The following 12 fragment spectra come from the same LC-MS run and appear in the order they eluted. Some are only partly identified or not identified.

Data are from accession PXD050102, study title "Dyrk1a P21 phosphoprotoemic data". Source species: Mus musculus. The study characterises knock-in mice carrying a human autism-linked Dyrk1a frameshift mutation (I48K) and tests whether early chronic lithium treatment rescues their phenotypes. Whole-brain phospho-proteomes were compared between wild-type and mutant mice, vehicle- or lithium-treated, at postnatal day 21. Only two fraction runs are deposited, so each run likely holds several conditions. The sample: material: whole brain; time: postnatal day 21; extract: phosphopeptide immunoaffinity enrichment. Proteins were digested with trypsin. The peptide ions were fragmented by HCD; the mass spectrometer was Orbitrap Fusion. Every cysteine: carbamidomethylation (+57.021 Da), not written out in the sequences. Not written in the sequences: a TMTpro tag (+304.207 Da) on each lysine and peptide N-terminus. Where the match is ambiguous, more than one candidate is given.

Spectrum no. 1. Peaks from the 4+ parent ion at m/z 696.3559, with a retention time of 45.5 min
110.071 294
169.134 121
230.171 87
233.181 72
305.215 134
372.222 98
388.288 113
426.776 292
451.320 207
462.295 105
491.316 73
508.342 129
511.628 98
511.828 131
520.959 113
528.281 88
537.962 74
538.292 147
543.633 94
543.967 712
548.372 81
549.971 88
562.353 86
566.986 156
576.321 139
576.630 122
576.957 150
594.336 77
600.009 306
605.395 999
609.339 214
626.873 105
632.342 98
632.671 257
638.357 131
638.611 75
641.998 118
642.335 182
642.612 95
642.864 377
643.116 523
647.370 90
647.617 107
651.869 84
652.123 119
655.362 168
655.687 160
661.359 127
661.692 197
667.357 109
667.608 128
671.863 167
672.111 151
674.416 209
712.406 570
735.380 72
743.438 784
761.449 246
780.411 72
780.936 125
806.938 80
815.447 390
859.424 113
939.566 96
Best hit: KDAVTEGNHS(+79.97)PVSS(+79.97)PGK (0.95)
Modified residues: phosphorylation on S10 and phosphorylation on S14
Mass error: +0.8 ppm
Backbone bonds with an ion: 12 of 16
Protein's organism: Mus musculus
Measured neutral mass: 2781.394 Da
Peaks accounted for: {"110.071": "immonium H", "305.215": "tag ion", "426.776": "b2(2+)", "451.320": "y1", "462.295": "b3(2+)", "491.316": "y2-NH3", "508.342": "y2", "511.828": "b4(2+)", "520.959": "b9(3+)", "528.281": "y7(2+)", "562.353": "b5(2+)", "576.630": "b10(3+)", "605.395": "y3", "626.873": "b6(2+)", "641.998": "b12(3+)", "642.335": "b12(3+) iso1", "671.863": "precursor-H3PO4(4+)", "672.111": "precursor-H3PO4(4+) iso1", "674.416": "y4-H3PO4", "712.406": "b8(2+)", "761.449": "y5-H3PO4", "780.936": "b9(2+)", "815.447": "b10-H3PO4(2+)", "859.424": "y5"}

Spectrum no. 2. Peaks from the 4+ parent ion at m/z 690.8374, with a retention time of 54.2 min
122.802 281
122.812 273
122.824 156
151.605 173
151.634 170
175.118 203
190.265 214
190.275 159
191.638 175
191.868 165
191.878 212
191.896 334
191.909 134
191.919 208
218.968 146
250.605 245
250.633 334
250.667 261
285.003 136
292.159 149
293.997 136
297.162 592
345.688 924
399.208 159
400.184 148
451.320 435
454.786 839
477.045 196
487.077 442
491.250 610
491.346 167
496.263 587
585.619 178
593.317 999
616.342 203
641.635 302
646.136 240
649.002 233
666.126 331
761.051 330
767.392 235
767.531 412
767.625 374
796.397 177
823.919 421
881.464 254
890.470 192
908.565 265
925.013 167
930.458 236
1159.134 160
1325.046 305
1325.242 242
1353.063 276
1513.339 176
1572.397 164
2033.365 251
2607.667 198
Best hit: GLRPPT(+79.97)PT(+79.97)PSGGSGSGSLPPPSHR (0.25) or GLRPPT(+79.97)PTPSGGSGS(+79.97)GSLPPPSHR (0.20) or GLRPPT(+79.97)PTPS(+79.97)GGSGSGSLPPPSHR (0.15) or GLRPPT(+79.97)PTPSGGS(+79.97)GSGSLPPPSHR (0.15)
Measured neutral mass: 2759.320 Da
Peaks accounted for (first sequence): {"175.118": "y1", "297.162": "y5(2+)", "345.688": "y6(2+)", "399.208": "y3", "454.786": "b6-H3PO4(2+)", "496.263": "y4", "593.317": "y5", "890.470": "y8", "908.565": "b6-H3PO4", "930.458": "b17-H3PO4(2+)"}

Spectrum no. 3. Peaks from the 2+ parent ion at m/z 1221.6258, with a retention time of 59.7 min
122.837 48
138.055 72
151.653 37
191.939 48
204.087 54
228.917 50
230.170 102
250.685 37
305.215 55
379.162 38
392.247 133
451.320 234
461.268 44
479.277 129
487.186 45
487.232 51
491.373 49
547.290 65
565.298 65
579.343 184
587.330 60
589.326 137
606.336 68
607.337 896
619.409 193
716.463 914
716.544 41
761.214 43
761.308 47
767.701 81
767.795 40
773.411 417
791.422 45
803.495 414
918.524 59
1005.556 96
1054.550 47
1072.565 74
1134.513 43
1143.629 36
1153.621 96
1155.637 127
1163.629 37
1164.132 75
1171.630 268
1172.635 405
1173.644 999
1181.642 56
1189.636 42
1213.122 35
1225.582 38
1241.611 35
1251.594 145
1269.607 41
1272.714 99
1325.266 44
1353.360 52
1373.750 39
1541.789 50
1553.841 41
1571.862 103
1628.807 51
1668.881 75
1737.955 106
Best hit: SSQPS(+79.97)PTTVPASDSPPAK (0.90) or SSQPSPT(+79.97)TVPASDSPPAK (0.10)
Modified residues: phosphorylation on S5
Mass error: +1.4 ppm
Backbone bonds with an ion: 13 of 17
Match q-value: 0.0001
Protein's organism: Mus musculus
Measured neutral mass: 2441.237 Da
Peaks accounted for (first sequence): {"305.215": "tag ion", "392.247": "b1", "451.320": "y1", "461.268": "b2-H2O", "479.277": "b2", "579.343": "a3", "587.330": "y9(2+)", "589.326": "b3-H2O", "607.337": "b3", "619.409": "y3", "716.463": "y4", "773.411": "b5-H3PO4", "803.495": "y5", "918.524": "y6", "1005.556": "y7", "1072.565": "b8-H3PO4", "1155.637": "y9-H2O", "1171.630": "b9-H3PO4", "1172.635": "precursor-H3PO4(2+)", "1173.644": "y9", "1213.122": "precursor-NH3(2+)", "1241.611": "a9", "1251.594": "b9-H2O", "1269.607": "b9", "1272.714": "y10", "1373.750": "y11", "1541.789": "b13-H3PO4", "1553.841": "y13-H2O", "1571.862": "y13", "1628.807": "b14-H3PO4"}

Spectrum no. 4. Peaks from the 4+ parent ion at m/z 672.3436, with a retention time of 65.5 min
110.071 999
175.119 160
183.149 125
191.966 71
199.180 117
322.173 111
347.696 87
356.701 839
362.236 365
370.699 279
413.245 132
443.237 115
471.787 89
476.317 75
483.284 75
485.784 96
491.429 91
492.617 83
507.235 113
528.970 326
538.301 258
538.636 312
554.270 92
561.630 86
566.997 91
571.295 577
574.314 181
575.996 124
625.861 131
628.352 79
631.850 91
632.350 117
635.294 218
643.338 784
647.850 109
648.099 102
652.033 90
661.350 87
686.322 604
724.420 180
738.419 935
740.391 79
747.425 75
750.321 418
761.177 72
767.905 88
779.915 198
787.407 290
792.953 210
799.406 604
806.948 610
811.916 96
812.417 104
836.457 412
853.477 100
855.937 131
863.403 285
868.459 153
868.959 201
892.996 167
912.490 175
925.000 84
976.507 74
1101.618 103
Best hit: GPDS(+79.97)PLLQRPQHLIDQGQM(+15.99)R (0.99)
Modified residues: phosphorylation on S4 and oxidation on M19
Mass error: +2.6 ppm
Backbone bonds with an ion: 12 of 19
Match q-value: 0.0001
Protein's organism: Mus musculus
Measured neutral mass: 2685.345 Da
Peaks accounted for: {"110.071": "immonium H", "175.119": "y1", "362.236": "b1", "443.237": "y4-CH4SO", "507.235": "y4", "571.295": "y5-CH4SO", "574.314": "b3", "625.861": "b9-H3PO4(2+)", "635.294": "y5", "643.338": "b4-H3PO4", "647.850": "precursor-H3PO4(4+)", "648.099": "precursor-H3PO4(4+) iso1", "686.322": "y6-CH4SO", "738.419": "b11-H3PO4(2+)", "740.391": "b5-H3PO4", "750.321": "y6", "779.915": "y13-CH4SO(2+)", "787.407": "b11(2+)", "799.406": "y7-CH4SO", "806.948": "b12-H3PO4(2+)", "811.916": "y13(2+)", "812.417": "y13(2+) iso1", "836.457": "y14-CH4SO(2+)", "853.477": "b6-H3PO4", "855.937": "b12(2+)", "863.403": "y7", "868.459": "y14(2+)", "868.959": "y14(2+) iso1", "892.996": "y15-CH4SO(2+)", "912.490": "y8-CH4SO", "925.000": "y15(2+)"}

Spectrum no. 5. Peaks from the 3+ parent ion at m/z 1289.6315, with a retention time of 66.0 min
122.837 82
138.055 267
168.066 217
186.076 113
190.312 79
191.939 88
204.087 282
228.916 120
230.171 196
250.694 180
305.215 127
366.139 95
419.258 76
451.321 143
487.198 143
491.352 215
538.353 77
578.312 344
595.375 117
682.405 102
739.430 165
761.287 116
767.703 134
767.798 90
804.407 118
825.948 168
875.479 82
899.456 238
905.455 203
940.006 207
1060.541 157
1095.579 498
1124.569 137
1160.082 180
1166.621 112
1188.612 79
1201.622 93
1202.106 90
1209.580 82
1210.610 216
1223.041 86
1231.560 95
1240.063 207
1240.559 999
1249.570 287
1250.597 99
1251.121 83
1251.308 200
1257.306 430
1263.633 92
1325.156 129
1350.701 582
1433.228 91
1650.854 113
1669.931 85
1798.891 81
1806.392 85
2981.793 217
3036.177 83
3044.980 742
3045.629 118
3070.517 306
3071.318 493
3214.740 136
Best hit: GSEPETPSEKVEGS(+79.97)NGAATPSAPVCGSGSK (0.60) or GSEPETPSEKVEGSNGAAT(+79.97)PSAPVCGSGSK (0.40)
Protein's organism: Mus musculus
Measured neutral mass: 3865.873 Da
Peaks accounted for (first sequence): {"305.215": "tag ion", "451.321": "y1", "538.353": "y2", "578.312": "b3", "595.375": "y3", "682.405": "y4", "739.430": "y5", "804.407": "b5", "825.948": "b10(2+)", "875.479": "b11(2+)", "899.456": "y6", "905.455": "b6", "940.006": "b12(2+)", "1095.579": "y8", "1166.621": "y9", "1250.597": "b19-NH3(2+)", "1325.156": "y21(2+)", "1350.701": "y11"}

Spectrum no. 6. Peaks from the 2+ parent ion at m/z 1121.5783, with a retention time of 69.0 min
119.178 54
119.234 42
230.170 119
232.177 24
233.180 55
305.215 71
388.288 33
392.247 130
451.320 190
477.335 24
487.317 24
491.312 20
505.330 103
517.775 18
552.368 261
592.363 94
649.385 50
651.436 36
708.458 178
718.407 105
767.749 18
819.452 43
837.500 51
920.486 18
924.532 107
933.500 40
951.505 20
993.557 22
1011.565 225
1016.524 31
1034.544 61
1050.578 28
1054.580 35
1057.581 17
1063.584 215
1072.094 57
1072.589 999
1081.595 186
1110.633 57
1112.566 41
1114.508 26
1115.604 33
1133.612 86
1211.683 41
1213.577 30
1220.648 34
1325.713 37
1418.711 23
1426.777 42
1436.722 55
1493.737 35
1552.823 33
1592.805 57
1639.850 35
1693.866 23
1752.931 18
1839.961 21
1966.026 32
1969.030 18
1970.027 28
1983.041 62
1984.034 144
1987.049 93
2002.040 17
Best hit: SLSGS(+79.97)TNTVSSEGVTK (0.95)
Modified residues: phosphorylation on S5
Mass error: +1.5 ppm
Backbone bonds with an ion: 15 of 15
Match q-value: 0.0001
Protein's organism: Mus musculus
Measured neutral mass: 2241.142 Da
Peaks accounted for: {"305.215": "tag ion", "392.247": "b1", "451.320": "y1", "477.335": "a2", "487.317": "b2-H2O", "505.330": "b2", "552.368": "y2", "592.363": "b3", "649.385": "b4", "651.436": "y3", "708.458": "y4", "718.407": "b5-H3PO4", "819.452": "b6-H3PO4", "837.500": "y5", "924.532": "y6", "933.500": "b7-H3PO4", "993.557": "y7-H2O", "1011.565": "y7", "1034.544": "b8-H3PO4", "1072.589": "precursor-H3PO4(2+)", "1110.633": "y8", "1112.566": "precursor-H2O(2+)", "1114.508": "b8-H2O", "1133.612": "b9-H3PO4", "1211.683": "y9", "1213.577": "b9-H2O", "1220.648": "b10-H3PO4", "1325.713": "y10", "1426.777": "y11", "1436.722": "b12-H3PO4", "1493.737": "b13-H3PO4", "1552.823": "y13-H3PO4", "1592.805": "b14-H3PO4", "1639.850": "y14-H3PO4", "1693.866": "b15-H3PO4", "1752.931": "y15-H3PO4"}

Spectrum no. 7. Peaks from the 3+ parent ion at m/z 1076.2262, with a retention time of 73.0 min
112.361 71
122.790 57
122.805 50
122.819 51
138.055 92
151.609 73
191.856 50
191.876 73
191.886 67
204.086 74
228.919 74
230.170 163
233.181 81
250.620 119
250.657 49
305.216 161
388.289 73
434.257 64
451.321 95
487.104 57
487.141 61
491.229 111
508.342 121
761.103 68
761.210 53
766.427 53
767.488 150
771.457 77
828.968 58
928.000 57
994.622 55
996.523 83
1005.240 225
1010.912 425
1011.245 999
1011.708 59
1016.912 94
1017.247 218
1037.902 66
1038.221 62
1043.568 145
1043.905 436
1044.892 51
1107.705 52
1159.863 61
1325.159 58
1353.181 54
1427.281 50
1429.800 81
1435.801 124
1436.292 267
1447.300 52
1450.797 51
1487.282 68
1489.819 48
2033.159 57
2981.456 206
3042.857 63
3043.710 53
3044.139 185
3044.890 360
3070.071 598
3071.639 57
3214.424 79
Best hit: EQKLS(+79.97)T(+79.97)DDLKTEEEGK (0.90)
Modified residues: phosphorylation on S5 and phosphorylation on T6
Mass error: +0.1 ppm
Backbone bonds with an ion: 9 of 15
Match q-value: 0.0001
Protein's organism: Mus musculus
Measured neutral mass: 3225.657 Da
Peaks accounted for: {"305.216": "tag ion", "434.257": "b1", "451.321": "y1", "508.342": "y2", "766.427": "y4", "771.457": "y8(2+)", "828.968": "y9(2+)", "928.000": "y11-H3PO4(2+)", "994.622": "b3", "996.523": "y6", "1043.568": "precursor-H3PO4(3+)", "1043.905": "precursor-H3PO4(3+) iso1", "1107.705": "b4"}

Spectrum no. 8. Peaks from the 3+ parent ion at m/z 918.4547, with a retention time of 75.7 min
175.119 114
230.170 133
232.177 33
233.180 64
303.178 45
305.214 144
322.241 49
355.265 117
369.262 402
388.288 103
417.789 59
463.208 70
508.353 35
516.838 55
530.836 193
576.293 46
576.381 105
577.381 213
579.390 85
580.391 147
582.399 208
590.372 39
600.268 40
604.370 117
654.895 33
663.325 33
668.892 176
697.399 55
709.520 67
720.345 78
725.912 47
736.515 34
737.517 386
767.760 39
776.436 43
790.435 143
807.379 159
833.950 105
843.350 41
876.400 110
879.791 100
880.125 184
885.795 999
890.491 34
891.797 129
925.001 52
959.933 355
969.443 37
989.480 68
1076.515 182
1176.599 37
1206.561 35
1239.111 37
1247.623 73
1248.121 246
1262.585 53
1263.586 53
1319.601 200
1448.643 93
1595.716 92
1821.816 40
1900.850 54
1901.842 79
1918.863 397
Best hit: KPPEFEGGESLS(+79.97)SGSLCQR (0.98)
Modified residues: phosphorylation on S12
Mass error: +1.2 ppm
Backbone bonds with an ion: 17 of 18
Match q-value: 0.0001
Protein's organism: Mus musculus
Measured neutral mass: 2752.342 Da
Peaks accounted for: {"175.119": "y1", "303.178": "y2", "305.214": "tag ion", "369.262": "b1(2+)", "417.789": "b2(2+)", "463.208": "y3", "530.836": "b4(2+)", "576.293": "y4", "600.268": "internal-PPEFE", "604.370": "b5(2+)", "663.325": "y5", "668.892": "b6(2+)", "697.399": "b7(2+)", "709.520": "a1", "720.345": "y6", "725.912": "b8(2+)", "737.517": "b1", "790.435": "b9(2+)", "807.379": "y7", "833.950": "b10(2+)", "876.400": "y8-H3PO4", "885.795": "precursor-H3PO4(3+)", "890.491": "b11(2+)", "925.001": "b12-H3PO4(2+)", "959.933": "y18-H3PO4(2+)", "989.480": "y9-H3PO4", "1076.515": "y10-H3PO4", "1262.585": "y12-H3PO4", "1263.586": "y12-H3PO4 iso1", "1319.601": "y13-H3PO4", "1448.643": "y14-H3PO4", "1595.716": "y15-H3PO4", "1821.816": "y17-H3PO4", "1918.863": "y18-H3PO4"}

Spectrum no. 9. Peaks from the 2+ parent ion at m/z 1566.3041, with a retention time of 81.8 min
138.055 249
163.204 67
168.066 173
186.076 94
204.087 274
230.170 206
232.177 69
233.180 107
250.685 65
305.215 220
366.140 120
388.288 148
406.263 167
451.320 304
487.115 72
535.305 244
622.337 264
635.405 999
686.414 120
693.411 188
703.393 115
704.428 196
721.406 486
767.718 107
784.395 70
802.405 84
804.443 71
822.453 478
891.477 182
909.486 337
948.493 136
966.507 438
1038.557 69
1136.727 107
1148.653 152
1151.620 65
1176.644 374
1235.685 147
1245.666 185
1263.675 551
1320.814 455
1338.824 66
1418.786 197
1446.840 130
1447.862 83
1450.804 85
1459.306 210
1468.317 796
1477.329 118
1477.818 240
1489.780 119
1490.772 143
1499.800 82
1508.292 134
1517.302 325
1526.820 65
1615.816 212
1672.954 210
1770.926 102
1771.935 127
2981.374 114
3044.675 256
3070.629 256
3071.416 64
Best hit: TESVTSGPLSPEGS(+79.97)PSKS(+79.97)PSK (0.99)
Modified residues: phosphorylation on S14 and phosphorylation on S18
Mass error: +8.9 ppm
Backbone bonds with an ion: 14 of 20
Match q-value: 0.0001
Protein's organism: Mus musculus
Measured neutral mass: 3130.594 Da
Peaks accounted for: {"305.215": "tag ion", "406.263": "b1", "451.320": "y1", "535.305": "b2", "622.337": "b3", "635.405": "y3", "693.411": "a4", "703.393": "b4-H2O", "704.428": "y4-H3PO4", "721.406": "b4", "784.395": "y4-H2O", "802.405": "y4", "804.443": "b5-H2O", "822.453": "b5", "891.477": "b6-H2O", "909.486": "b6", "948.493": "b7-H2O", "966.507": "b7", "1136.727": "y5-H3PO4", "1148.653": "a9", "1176.644": "b9", "1235.685": "a10", "1245.666": "b10-H2O", "1263.675": "b10", "1320.814": "y7-H3PO4", "1418.786": "y7", "1489.780": "b12", "1490.772": "b12 iso1", "1517.302": "precursor-H3PO4(2+)", "1615.816": "b14-H3PO4", "1770.926": "y11-H3PO4", "1771.935": "y11-H3PO4 iso1"}

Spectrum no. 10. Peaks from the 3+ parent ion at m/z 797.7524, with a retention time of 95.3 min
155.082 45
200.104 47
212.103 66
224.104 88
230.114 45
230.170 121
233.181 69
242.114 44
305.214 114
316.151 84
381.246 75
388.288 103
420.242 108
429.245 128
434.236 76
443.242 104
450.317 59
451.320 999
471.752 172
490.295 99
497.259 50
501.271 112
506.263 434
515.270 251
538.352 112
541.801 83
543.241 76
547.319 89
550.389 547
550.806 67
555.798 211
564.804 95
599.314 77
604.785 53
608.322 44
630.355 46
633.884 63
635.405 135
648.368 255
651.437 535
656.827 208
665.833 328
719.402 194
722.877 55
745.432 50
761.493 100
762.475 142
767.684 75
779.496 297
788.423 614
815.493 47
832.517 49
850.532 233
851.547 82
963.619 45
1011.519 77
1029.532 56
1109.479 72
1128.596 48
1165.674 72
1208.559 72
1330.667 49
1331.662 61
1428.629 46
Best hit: GQGTAS(+79.97)PGSVSDLAQTVK (0.99)
Modified residues: phosphorylation on S6
Mass error: +0.6 ppm
Backbone bonds with an ion: 11 of 17
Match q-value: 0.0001
Protein's organism: Mus musculus
Measured neutral mass: 2390.235 Da
Peaks accounted for: {"155.082": "internal-PG", "200.104": "internal-AQ", "212.103": "internal-QT-H2O", "224.104": "internal-PGS-H2O", "230.114": "internal-QT", "242.114": "internal-PGS", "305.214": "tag ion", "316.151": "internal-SDL", "381.246": "y4-H2O(2+)", "451.320": "y1", "490.295": "b2", "543.241": "internal-PGSVSD", "547.319": "b3", "550.389": "y2", "630.355": "b4-H2O", "648.368": "b4", "651.437": "y3", "719.402": "b5", "762.475": "y4-NH3", "779.496": "y4", "788.423": "b6-H3PO4", "832.517": "y5-H2O", "850.532": "y5", "963.619": "y6", "1029.532": "b9-H3PO4", "1128.596": "b10-H3PO4", "1165.674": "y8", "1208.559": "b10-H2O", "1330.667": "b12-H3PO4", "1331.662": "b12-H3PO4 iso1", "1428.629": "b12"}

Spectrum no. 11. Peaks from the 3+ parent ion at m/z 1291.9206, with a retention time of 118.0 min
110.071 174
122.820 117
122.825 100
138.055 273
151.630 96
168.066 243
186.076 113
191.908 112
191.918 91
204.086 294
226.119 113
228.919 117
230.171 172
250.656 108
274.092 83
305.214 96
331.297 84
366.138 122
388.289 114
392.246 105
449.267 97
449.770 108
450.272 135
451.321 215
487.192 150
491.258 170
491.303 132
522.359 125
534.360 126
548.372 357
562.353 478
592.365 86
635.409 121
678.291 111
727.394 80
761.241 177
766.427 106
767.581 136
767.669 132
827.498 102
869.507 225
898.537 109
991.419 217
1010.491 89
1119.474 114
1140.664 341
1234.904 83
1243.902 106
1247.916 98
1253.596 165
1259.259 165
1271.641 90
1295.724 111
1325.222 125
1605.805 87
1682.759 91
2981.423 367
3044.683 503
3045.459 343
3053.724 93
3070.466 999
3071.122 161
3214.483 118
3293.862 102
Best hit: SSTFS(+79.97)SFDNDIENHLIGGHNVVQPTDMEENR (0.40) or SSTFSS(+79.97)FDNDIENHLIGGHNVVQPTDMEENR (0.15)
Measured neutral mass: 3872.740 Da
Peaks accounted for (first sequence): {"110.071": "immonium H", "305.214": "tag ion", "392.246": "b1", "678.291": "y5", "727.394": "b4", "991.419": "y8", "1119.474": "y9", "1259.259": "precursor-H3PO4(3+)", "1682.759": "y15"}

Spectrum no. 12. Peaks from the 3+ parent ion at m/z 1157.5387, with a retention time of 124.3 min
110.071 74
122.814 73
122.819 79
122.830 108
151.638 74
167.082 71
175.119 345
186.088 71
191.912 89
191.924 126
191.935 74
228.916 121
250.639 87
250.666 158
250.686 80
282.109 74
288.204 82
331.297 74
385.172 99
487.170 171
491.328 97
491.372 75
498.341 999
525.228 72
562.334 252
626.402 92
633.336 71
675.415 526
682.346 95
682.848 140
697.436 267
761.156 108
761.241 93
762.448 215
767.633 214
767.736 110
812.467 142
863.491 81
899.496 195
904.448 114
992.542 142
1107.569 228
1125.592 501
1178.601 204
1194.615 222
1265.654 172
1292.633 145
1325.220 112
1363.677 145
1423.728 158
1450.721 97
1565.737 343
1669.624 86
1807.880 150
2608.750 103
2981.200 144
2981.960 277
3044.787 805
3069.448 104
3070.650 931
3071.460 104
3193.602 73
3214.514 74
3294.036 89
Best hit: WALSTEDANASDPSAEGTAS(+79.97)PESDAQPLIR (0.99)
Modified residues: phosphorylation on S20
Mass error: +2.8 ppm
Backbone bonds with an ion: 19 of 29
Protein's organism: Mus musculus
Measured neutral mass: 3469.594 Da
Peaks accounted for: {"175.119": "y1", "186.088": "internal-AN", "288.204": "y2", "385.172": "internal-PSAE", "498.341": "y4", "562.334": "b2", "626.402": "y5", "633.336": "y12-H3PO4(2+)", "675.415": "b3", "697.436": "y6", "762.448": "b4", "812.467": "y7", "863.491": "b5", "899.496": "y8", "904.448": "y18-H3PO4(2+)", "992.542": "b6", "1107.569": "b7", "1125.592": "y10", "1178.601": "b8", "1194.615": "y11-H3PO4", "1265.654": "y12-H3PO4", "1292.633": "b9", "1363.677": "b10", "1423.728": "y14-H3PO4", "1450.721": "b11", "1565.737": "b12", "1807.880": "y18-H3PO4"}